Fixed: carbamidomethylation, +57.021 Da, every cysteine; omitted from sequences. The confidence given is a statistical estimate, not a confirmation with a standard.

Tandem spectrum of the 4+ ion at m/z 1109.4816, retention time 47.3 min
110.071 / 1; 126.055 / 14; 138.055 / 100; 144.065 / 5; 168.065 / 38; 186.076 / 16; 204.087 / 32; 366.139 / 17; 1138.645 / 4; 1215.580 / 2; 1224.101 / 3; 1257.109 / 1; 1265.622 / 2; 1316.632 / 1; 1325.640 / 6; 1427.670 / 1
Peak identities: none
Top hit: none found
Precursor neutral mass: 4433.897 Da

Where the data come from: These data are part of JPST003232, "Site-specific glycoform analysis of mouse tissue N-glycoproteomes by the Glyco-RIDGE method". The sample derives from Mus musculus. The sample: material: stomach. The peptides come from proteins digested with trypsin. The instrument in this experiment was LTQ Orbitrap Velos.